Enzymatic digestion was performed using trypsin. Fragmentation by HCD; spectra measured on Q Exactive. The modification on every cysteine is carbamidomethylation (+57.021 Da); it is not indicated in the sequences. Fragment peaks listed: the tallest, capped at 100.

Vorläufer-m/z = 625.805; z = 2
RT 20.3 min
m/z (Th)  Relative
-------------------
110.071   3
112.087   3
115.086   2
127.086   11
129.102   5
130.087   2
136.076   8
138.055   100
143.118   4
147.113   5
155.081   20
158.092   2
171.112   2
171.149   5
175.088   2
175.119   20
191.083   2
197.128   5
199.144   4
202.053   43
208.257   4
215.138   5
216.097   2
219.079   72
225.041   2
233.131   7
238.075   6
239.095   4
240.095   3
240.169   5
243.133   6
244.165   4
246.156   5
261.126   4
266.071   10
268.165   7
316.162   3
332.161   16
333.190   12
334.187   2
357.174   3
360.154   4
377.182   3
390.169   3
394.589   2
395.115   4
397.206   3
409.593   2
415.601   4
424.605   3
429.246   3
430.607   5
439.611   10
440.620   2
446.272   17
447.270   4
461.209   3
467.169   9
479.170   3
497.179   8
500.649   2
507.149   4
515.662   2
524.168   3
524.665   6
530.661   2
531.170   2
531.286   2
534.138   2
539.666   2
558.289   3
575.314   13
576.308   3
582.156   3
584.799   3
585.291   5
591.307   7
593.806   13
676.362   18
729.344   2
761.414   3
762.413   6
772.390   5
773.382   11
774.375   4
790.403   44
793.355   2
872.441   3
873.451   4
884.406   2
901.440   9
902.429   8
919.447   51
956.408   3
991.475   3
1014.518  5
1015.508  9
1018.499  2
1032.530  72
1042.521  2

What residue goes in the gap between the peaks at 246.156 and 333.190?
The separation is 87.034, consistent with serine (S) at residue mass 87.032.

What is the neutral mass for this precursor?
A neutral mass of 1249.595 Da follows from (m/z − 1.00728) × 2.

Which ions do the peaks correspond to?
175.119 y1, 246.156 y2, 333.190 y3, 446.272 y4, 575.314 y5, 676.362 y6, 790.403 y7, 919.447 y8, 1032.530 y9, 219.079 b2, 332.161 b3, 461.209 b4, 158.092 y1-NH3, 316.162 y3-NH3, 429.246 y4-NH3, 558.289 y5-NH3, 772.390 y7-H2O, 773.382 y7-NH3, 901.440 y8-H2O, 1014.518 y9-H2O, 1015.508 y9-NH3, 155.081 b2-CH4SO, 268.165 b3-CH4SO, 397.206 b4-CH4SO, 191.083 a2, 593.806 p-CH4SO²⁺, 215.138 internal-LE-CO, 216.097 internal-NT, 233.131 internal-M[Oxidation]L-CO, 243.133 internal-LE, 261.126 internal-M[Oxidation]L, 357.174 internal-LEN, 390.169 internal-M[Oxidation]LE, 112.087 imm. R-NH3

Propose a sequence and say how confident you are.
AM[Oxidation]LENTELSAR, 99%

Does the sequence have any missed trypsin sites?
Missed cleavages: none.

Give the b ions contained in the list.
b2, b3 and b4.

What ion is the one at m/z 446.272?
The ion observed at m/z 446.272 is y4. It represents the last 4 residues (LSAR), charge 1+.